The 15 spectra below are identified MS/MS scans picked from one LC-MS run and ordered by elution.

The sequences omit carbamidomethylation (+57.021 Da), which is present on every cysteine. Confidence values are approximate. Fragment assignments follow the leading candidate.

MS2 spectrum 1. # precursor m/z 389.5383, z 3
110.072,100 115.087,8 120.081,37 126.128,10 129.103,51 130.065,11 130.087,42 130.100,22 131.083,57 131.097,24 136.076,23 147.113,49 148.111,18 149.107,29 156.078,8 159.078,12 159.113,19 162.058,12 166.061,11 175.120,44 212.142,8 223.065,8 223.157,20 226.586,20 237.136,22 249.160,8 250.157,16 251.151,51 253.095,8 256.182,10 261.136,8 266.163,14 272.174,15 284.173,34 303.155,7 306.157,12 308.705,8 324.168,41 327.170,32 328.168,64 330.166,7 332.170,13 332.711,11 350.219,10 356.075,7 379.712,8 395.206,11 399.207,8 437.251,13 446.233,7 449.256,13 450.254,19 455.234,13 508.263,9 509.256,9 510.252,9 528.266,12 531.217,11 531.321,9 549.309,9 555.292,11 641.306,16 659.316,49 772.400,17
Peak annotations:
- 147.113: y1 +K
- 284.173: y2 +H
- 659.316: y5 +PYD
- 330.166: y5²⁺
- 772.400: y6 +L
- 455.234: y7²⁺ +H
- 159.078: b2 +AS
- 395.206: b4 +VH
- 129.103: y1-H2O
- 130.087: y1-NH3
- 266.163: y2-H2O
- 641.306: y5-H2O
- 446.233: y7-H2O²⁺
- 131.083: a2
- 306.157: SVH-H2O internal
- 324.168: SVH internal
- 350.219: VHL internal
- 437.251: SVHL internal
- 110.072: imm. H
- 136.076: imm. Y
Ranked matches:
1. ASVHLPYDHK - 0.99
Mods: none

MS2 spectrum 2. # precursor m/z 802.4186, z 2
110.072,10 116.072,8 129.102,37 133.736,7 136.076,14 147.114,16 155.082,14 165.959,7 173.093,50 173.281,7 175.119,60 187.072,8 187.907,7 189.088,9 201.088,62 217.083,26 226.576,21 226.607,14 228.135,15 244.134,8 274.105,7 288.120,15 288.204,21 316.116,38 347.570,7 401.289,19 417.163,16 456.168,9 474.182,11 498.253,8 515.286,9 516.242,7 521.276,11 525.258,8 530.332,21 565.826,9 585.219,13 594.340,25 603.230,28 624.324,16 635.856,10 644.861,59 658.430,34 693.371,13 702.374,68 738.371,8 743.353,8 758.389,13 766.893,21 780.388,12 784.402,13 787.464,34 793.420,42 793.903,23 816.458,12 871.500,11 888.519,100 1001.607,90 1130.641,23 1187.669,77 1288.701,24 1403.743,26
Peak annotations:
- 175.119: y1 +R
- 288.204: y2 +I
- 401.289: y3 +I
- 530.332: y4 +E
- 658.430: y5 +K
- 787.464: y6 +E
- 888.519: y7 +T
- 1001.607: y8 +L
- 1130.641: y9 +E
- 565.826: y9²⁺
- 1187.669: y10 +G
- 594.340: y10²⁺
- 644.861: y11²⁺ +T
- 1403.743: y12 +D
- 702.374: y12²⁺
- 766.893: y13²⁺ +E
- 201.088: b2 +AE
- 316.116: b3 +D
- 417.163: b4 +T
- 474.182: b5 +G
- 603.230: b6 +E
- 871.500: y7-NH3
- 635.856: y11-H2O²⁺
- 693.371: y12-H2O²⁺
- 758.389: y13-NH3²⁺
- 585.219: b6-H2O
- 173.093: a2
- 288.120: a3
- 793.903: parent-NH3²⁺
- 187.072: GE internal
- 189.088: DT-CO internal
- 217.083: DT internal
- 274.105: DTG internal
Ranked matches:
1. AEDTGELTEKEIIR - 0.99
Mods: none

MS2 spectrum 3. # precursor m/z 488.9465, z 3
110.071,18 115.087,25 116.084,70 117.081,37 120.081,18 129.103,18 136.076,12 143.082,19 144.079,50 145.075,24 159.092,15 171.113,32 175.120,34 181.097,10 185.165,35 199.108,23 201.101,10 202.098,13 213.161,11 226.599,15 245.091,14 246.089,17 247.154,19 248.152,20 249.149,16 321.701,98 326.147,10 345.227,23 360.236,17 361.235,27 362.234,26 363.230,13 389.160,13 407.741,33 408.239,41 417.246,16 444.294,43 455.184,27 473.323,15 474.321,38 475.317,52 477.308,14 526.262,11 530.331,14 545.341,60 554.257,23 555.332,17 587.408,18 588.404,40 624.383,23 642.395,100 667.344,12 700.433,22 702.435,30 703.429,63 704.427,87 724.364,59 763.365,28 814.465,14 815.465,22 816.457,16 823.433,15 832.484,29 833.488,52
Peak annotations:
- 175.120: y1 +R
- 345.227: y3 +VA
- 444.294: y4 +V
- 545.341: y5 +T
- 642.395: y6 +P
- 321.701: y6²⁺
- 326.147: b3 +STH
- 554.257: b5 +EV
- 667.344: b6 +L
- 724.364: b7 +G
- 823.433: b8 +V
- 624.383: y6-H2O
- 362.234: y7-H2O²⁺
- 526.262: a5
- 110.071: imm. H
Ranked matches:
1. STHEVLGVPTVVAR - 0.99
Mods: none

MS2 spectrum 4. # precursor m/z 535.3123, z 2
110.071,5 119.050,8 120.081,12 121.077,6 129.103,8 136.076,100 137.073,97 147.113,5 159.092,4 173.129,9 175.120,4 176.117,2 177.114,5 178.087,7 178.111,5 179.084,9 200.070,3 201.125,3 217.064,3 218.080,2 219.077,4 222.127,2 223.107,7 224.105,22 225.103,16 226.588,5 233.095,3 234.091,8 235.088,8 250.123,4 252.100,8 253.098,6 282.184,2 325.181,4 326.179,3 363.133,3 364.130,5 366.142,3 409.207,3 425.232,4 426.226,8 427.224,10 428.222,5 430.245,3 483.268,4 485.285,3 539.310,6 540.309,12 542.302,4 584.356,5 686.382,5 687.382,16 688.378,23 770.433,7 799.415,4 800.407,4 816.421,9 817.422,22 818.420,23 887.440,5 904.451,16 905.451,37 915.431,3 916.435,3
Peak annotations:
- 175.120: y1 +R
- 485.285: y4 +VNP
- 584.356: y5 +V
- 770.433: y6 +W
- 282.184: b3-H2O
- 159.092: imm. W
Ranked matches:
1. VSLWVVNPR - 0.90
Mods: none

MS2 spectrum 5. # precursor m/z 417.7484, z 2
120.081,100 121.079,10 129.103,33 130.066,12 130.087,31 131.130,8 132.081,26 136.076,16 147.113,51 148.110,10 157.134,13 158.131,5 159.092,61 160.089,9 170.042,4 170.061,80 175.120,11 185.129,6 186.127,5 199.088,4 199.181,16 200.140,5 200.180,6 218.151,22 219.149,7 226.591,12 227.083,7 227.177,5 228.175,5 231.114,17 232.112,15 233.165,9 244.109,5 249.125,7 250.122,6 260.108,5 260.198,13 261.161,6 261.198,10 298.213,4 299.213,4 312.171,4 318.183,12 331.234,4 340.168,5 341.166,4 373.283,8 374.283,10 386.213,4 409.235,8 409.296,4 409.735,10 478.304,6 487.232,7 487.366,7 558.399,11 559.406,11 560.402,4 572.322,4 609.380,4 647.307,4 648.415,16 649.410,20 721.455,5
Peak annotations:
- 147.113: y1 +K
- 218.151: y2 +A
- 331.234: y3 +I
- 478.304: y4 +F
- 648.415: y6 +GL
- 244.109: b2 +WG
- 129.103: y1-H2O
- 130.087: y1-NH3
- 200.140: y2-H2O
- 409.235: parent-NH3²⁺
- 318.183: GLF internal
- 120.081: imm. F
- 159.092: imm. W
Ranked matches:
1. WGLFIAK - 0.99
Mods: none

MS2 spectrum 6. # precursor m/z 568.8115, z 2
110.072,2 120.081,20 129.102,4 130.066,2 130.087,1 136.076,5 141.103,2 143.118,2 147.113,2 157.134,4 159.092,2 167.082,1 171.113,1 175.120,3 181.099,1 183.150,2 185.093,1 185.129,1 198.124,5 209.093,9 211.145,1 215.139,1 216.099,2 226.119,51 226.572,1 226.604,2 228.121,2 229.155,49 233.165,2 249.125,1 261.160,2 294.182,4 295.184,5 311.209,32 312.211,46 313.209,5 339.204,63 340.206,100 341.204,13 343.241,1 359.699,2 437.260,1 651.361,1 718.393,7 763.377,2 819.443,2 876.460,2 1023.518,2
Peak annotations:
- 175.120: y1 +R
- 718.393: y6
- 359.699: y6²⁺
- 819.443: y7 +T
- 171.113: b2 +LG
- 143.118: a2
- 120.081: imm. F
Ranked matches:
1. LGFTPEFLGR - 0.90
Mods: none

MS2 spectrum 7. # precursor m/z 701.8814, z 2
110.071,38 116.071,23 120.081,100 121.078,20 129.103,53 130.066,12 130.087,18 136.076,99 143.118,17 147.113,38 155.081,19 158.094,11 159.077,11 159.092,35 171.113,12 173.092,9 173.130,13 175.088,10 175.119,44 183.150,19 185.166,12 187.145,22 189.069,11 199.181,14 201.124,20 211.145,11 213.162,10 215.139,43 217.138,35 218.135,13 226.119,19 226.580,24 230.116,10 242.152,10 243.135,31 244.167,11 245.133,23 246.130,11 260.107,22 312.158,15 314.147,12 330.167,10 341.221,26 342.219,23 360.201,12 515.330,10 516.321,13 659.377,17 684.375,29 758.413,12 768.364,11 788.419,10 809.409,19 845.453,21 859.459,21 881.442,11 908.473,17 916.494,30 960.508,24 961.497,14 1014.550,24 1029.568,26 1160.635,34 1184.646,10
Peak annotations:
- 175.119: y1 +R
- 659.377: y5
- 788.419: y6 +E
- 859.459: y7 +A
- 960.508: y8 +T
- 1160.635: y10 +SL
- 243.135: b2 +IE
- 330.167: b3 +S
- 158.094: y1-NH3
- 312.158: b3-H2O
- 215.139: a2
Ranked matches:
1. IESLTAEIEELR - 0.99
Mods: none

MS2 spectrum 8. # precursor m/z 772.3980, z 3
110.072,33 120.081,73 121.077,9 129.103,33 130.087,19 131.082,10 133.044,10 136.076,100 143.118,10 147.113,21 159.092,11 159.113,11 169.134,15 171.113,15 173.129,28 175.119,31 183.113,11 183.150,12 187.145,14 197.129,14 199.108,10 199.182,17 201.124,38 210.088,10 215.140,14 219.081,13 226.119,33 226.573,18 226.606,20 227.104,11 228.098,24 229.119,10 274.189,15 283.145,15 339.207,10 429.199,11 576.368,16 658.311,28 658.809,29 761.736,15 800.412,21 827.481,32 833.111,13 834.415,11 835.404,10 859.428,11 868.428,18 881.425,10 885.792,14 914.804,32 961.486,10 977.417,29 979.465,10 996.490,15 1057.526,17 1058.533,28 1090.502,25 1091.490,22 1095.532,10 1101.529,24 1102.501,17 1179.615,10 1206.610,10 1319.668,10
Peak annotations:
- 147.113: y1 +K
- 868.428: y7
- 996.490: y8 +Q
- 1101.529: y19²⁺
- 201.124: b2 +IS
- 1206.610: b11
- 1319.668: b12 +L
- 129.103: y1-H2O
- 130.087: y1-NH3
- 979.465: y8-NH3
- 835.404: y14-NH3²⁺
- 183.113: b2-H2O
- 173.129: a2
- 429.199: EEVA internal
- 110.072: imm. H
- 120.081: imm. F
- 133.044: imm. C(cam)
Ranked matches:
1. ISEEVAHPETLLQFCVEVSK - 0.90
Mods: only the fixed ones

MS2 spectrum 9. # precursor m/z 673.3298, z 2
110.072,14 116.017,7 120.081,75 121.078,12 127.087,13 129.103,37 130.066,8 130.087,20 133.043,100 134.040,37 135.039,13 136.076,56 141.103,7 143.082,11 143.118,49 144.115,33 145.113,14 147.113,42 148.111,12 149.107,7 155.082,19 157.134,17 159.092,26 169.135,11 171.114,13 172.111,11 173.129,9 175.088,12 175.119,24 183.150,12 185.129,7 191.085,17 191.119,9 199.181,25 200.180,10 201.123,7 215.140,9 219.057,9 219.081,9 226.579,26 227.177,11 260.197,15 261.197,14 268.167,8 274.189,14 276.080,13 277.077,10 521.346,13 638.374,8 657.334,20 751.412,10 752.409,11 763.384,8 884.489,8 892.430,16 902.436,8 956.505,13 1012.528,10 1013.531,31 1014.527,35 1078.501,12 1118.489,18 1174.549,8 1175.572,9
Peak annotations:
- 175.119: y1 +R
- 763.384: y7
- 892.430: y8 +E
- 1078.501: y9 +W
- 155.082: b2 +GP
- 268.167: b3 +L
- 1174.549: y10-NH3
- 127.087: a2
- 159.092: imm. W
Ranked matches:
1. GPLWEEISAGMR - 0.90
Mods: none

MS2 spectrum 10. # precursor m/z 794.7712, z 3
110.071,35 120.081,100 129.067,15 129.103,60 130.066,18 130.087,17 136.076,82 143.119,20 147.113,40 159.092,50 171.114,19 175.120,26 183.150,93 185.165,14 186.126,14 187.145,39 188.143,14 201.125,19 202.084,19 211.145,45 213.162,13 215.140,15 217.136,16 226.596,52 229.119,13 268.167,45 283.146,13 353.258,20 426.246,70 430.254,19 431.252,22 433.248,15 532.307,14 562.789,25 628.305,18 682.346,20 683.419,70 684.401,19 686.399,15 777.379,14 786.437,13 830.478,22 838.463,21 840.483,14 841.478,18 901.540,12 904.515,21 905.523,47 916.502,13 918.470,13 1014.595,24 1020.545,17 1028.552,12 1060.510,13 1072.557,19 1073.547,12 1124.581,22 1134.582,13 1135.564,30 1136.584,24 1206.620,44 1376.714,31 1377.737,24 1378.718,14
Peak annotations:
- 147.113: y1 +K
- 683.419: y6
- 830.478: y7 +F
- 1014.595: y9 +LA
- 1020.545: y19²⁺
- 229.119: b2 +VE
- 562.789: b11²⁺
- 628.305: b12²⁺ +M
- 129.103: y1-H2O
- 130.087: y1-NH3
- 201.125: a2
- 120.081: imm. F
Ranked matches:
1. VENIGKDPAAEMLLAFPPTQIK - 0.90
Mods: none

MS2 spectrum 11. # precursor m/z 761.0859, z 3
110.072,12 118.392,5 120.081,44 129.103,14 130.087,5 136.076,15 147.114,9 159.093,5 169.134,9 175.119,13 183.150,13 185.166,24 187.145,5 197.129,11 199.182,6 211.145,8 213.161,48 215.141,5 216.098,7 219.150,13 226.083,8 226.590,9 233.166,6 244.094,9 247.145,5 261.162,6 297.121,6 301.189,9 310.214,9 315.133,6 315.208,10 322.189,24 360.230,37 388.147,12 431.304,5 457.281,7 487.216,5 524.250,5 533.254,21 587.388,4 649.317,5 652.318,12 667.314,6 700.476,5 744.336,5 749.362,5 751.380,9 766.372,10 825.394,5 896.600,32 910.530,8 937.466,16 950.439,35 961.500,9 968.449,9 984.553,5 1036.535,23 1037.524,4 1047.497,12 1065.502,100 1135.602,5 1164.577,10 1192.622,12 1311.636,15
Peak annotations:
- 175.119: y1 +R
- 587.388: y5
- 700.476: y6 +L
- 896.600: y8 +PV
- 910.530: y18²⁺
- 244.094: b2 +EN
- 315.133: b3 +A
- 226.083: b2-H2O
- 297.121: b3-H2O
- 216.098: a2
- 110.072: imm. H
- 120.081: imm. F
Ranked matches:
1. ENAFSAVGSHSQAVPVLVSLLR - 0.90
Mods: none

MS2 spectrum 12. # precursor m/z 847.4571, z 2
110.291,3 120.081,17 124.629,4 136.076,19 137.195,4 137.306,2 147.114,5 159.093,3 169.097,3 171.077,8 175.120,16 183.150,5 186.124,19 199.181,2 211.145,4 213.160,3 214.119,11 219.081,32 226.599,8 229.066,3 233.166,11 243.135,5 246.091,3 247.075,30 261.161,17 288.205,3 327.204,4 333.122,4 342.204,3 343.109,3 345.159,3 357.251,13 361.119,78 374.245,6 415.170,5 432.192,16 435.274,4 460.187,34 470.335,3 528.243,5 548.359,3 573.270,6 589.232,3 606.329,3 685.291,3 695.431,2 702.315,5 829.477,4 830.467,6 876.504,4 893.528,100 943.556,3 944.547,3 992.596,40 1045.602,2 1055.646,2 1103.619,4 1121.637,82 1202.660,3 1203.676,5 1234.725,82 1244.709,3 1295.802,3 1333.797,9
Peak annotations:
- 175.120: y1 +R
- 288.205: y2 +I
- 435.274: y3 +F
- 548.359: y4 +L
- 695.431: y5 +F
- 893.528: y7 +PT
- 992.596: y8 +V
- 1121.637: y9 +E
- 1234.725: y10 +I
- 1333.797: y11 +V
- 247.075: b2 +DM
- 361.119: b3 +N
- 460.187: b4 +V
- 573.270: b5 +I
- 702.315: b6 +E
- 876.504: y7-NH3
- 229.066: b2-H2O
- 343.109: b3-H2O
- 685.291: b6-NH3
- 219.081: a2
- 333.122: a3
- 432.192: a4
- 186.124: NV-CO internal
- 213.160: VI internal
- 214.119: NV internal
- 243.135: IE internal
- 246.091: MN internal
- 327.204: NVI internal
- 342.204: VIE internal
- 345.159: MNV internal
- 606.329: PTFLF internal
- 120.081: imm. F
Ranked matches:
1. DMNVIEVPTFLFIR - 0.99
Mods: none
Looks chimeric with: FLILGGGSLLTYVSATSTGEVLPIK, 3+, precursor 846.15. Ions: y1 147.114, b2 261.161, y3 357.251, b3 374.245, y4 470.335, y9 943.556, y12 1202.660

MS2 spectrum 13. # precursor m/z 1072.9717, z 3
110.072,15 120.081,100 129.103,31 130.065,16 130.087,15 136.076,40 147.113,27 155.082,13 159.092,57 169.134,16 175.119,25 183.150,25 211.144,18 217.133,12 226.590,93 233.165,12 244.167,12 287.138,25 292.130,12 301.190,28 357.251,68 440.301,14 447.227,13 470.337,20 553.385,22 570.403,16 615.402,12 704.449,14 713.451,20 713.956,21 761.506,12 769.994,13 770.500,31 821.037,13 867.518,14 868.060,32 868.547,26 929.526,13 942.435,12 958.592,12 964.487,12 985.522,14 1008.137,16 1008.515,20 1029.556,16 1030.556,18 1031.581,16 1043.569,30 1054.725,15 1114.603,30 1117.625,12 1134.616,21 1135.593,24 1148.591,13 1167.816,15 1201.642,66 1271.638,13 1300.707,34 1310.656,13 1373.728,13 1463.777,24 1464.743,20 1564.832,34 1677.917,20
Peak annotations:
- 147.113: y1 +K
- 357.251: y3 +PI
- 470.337: y4 +L
- 929.526: y9
- 1043.569: y10 +N
- 1114.603: y11 +A
- 1201.642: y12 +S
- 1300.707: y13 +V
- 1463.777: y14 +Y
- 1564.832: y15 +T
- 1677.917: y16 +L
- 440.301: b4
- 553.385: b5 +L
- 1054.725: b9
- 1167.816: b10 +L
- 713.451: b14²⁺
- 769.994: b15²⁺ +L
- 958.592: b18²⁺ +LTY
- 1008.137: b19²⁺ +V
- 129.103: y1-H2O
- 130.087: y1-NH3
- 704.449: b14-H2O²⁺
- 868.060: b17-H2O²⁺
- 868.547: b17-NH3²⁺
- 183.150: LP-CO internal
- 211.144: LP internal
- 120.081: imm. F
- 136.076: imm. Y
- 713.956: b14²⁺+i
- 770.500: b15²⁺+i
Ranked matches:
1. RGLLLKFLILGGGSLLTYVSANSTGDVLPIK as its M+1 isotope - 0.90
Mods: none

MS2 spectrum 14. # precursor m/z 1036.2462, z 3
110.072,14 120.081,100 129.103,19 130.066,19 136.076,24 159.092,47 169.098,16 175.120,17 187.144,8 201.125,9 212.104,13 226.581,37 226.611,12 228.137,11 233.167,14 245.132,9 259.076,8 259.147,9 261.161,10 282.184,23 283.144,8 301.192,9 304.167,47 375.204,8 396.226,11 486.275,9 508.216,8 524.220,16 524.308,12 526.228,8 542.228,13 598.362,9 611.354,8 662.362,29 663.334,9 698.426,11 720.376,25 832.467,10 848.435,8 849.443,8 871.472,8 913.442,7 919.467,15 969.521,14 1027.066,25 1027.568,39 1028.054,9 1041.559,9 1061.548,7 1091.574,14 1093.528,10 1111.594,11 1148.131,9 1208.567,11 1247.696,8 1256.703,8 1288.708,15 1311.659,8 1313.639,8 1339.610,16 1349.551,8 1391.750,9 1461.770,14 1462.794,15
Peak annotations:
- 662.362: y6
- 832.467: y8 +GL
- 969.521: y9 +H
- 1111.594: y11 +AA
- 1311.659: y13 +EA
- 1027.066: y20²⁺
- 1091.574: y21²⁺ +E
- 1148.131: y22²⁺ +I
- 1288.708: y25²⁺ +PAI
- 304.167: b3 +GVF
- 301.192: y3-H2O
- 201.125: y4-NH3²⁺
- 598.362: y6-CH4SO
- 129.103: a2
- 282.184: PAI internal
- 375.204: FIN internal
- 396.226: INPA internal
- 524.308: PAIIE internal
- 110.072: imm. H
- 120.081: imm. F
- 1027.568: y20²⁺+i
Ranked matches:
1. GVFINPAIIEPFGLTLIEAAAHGLPM(ox)VATK - 0.90
Mods: oxidation on M26

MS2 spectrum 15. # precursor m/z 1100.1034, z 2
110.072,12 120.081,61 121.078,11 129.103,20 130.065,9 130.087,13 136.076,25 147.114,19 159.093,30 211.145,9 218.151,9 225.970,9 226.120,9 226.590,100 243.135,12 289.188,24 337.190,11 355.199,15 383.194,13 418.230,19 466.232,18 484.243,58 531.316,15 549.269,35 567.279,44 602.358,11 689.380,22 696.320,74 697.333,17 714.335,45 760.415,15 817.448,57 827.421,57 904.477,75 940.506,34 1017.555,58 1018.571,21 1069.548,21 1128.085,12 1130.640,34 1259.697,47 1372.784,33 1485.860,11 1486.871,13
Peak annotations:
- 147.114: y1 +K
- 218.151: y2 +A
- 289.188: y3 +A
- 418.230: y4 +E
- 531.316: y5 +L
- 602.358: y6 +A
- 689.380: y7 +S
- 760.415: y8 +A
- 817.448: y9 +G
- 904.477: y10 +S
- 1017.555: y11 +I
- 1130.640: y12 +I
- 1259.697: y13 +E
- 1372.784: y14 +I
- 1485.860: y15 +L
- 383.194: b4
- 484.243: b5 +T
- 714.335: b7 +TE
- 827.421: b8 +L
- 940.506: b9 +I
- 1069.548: b10 +E
- 129.103: y1-H2O
- 130.087: y1-NH3
- 466.232: b5-H2O
- 567.279: b6-H2O
- 696.320: b7-H2O
- 355.199: a4
- 243.135: EL internal
- 1486.871: y15+i
Ranked matches:
1. (pyro)-QASITTELIEIISGASALEAAK - 0.99
Mods: cyclisation to pyroglutamate on the N-terminus

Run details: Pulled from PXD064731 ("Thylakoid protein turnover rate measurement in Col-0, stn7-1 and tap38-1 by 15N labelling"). The sample originates from Arabidopsis thaliana. The sample: strain: Col-0; genotype: wild type; treatment: 15N metabolic labelling. The peptides result from digestion with trypsin. Recorded with HCD fragmentation (instrument: Orbitrap Exploris 240).